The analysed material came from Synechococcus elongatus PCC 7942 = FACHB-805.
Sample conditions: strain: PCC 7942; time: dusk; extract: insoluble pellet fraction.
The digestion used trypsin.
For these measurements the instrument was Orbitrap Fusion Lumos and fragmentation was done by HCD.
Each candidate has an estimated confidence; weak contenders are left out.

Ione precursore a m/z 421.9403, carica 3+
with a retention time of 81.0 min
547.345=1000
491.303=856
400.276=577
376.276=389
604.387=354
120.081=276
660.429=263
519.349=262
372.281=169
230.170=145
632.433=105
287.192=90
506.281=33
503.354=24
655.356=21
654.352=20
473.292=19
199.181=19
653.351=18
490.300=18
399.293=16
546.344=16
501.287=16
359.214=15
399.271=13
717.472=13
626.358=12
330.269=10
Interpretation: (tmt)-GLFIIDK(tmt) - very strong
Mods: a TMT 6/10/11-plex tag on the N-terminus and a TMT 6/10/11-plex tag on K7
Precursor mass error: -1.1 ppm
Share of listed intensity explained: 95%
Bond coverage: 6 of 6
Order not fixed by the main ion series: none
Interpreted peaks: 547.345 b3, 491.303 y2, 400.276 b2, 376.276 y1, 604.387 y3, 120.081 immonium F, 660.429 b4, 519.349 a3, 372.281 a2, 230.170 cleaved tag, 632.433 a4, 287.192 b1, 473.292 y2-18, 717.472 y4